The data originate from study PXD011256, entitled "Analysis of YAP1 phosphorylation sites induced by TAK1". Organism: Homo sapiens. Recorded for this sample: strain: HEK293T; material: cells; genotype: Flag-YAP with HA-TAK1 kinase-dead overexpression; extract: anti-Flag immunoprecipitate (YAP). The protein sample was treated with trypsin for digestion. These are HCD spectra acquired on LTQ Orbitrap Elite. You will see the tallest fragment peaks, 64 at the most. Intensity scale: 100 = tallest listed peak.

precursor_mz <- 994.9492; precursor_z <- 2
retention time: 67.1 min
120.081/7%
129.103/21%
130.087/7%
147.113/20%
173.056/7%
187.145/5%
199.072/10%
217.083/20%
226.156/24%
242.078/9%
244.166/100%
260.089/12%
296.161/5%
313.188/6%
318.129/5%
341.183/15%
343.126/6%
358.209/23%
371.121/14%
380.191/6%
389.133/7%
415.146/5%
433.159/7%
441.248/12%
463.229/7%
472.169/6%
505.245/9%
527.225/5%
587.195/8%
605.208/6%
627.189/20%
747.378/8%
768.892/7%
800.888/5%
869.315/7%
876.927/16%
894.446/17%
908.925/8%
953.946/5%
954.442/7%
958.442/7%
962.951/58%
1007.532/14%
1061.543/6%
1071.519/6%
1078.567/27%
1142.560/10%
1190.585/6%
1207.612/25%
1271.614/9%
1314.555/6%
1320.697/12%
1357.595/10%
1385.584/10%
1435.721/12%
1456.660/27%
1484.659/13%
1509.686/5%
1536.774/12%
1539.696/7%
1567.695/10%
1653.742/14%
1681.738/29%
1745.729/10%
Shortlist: no peptide assigned
Measured neutral mass: 1987.884 Da